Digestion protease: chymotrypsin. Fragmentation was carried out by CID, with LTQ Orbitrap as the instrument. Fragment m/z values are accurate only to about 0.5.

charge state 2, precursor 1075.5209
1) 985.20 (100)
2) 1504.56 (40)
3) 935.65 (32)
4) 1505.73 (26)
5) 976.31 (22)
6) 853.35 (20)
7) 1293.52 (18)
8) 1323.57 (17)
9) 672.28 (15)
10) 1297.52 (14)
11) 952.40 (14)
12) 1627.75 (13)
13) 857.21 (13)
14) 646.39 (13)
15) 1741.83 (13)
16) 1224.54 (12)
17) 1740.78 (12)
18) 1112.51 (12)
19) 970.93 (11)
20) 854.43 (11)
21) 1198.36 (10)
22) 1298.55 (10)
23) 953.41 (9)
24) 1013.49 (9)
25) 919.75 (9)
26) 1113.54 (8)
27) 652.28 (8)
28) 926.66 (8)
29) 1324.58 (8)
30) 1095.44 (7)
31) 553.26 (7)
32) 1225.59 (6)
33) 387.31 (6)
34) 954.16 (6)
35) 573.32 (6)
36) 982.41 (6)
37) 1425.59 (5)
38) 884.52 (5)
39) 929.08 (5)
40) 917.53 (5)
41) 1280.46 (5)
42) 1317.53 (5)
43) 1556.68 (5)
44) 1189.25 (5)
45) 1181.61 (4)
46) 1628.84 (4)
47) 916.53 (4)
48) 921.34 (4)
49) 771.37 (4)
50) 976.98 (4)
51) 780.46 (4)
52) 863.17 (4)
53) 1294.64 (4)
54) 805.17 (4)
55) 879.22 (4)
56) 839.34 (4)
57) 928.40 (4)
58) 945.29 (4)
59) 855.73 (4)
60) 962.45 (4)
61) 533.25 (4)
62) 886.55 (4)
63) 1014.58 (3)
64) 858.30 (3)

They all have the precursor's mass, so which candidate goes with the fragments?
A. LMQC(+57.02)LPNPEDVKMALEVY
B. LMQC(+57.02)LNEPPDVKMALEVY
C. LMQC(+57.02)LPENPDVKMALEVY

Best fit: A
Matched b and y ions per candidate: 16 for A, 14 for B and 14 for C.

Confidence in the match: 0.99
Annotation:
mz,ion
985.20,b17²⁺
1504.56,y13
935.65,b16²⁺
1505.73,y13 isotope
853.35,y7
1293.52,y11
1297.52,b11
952.40,y8
1627.75,b14
857.21,b7
646.39,b5
1741.83,b15 isotope
1740.78,b15
854.43,y7 isotope
1198.36,b10
1298.55,b11 isotope
953.41,y8 isotope
1425.59,b12
1280.46,b11-NH3
1556.68,b13
1628.84,b14 isotope
1294.64,y11 isotope
839.34,b7-H2O
533.25,b4
858.30,b7 isotope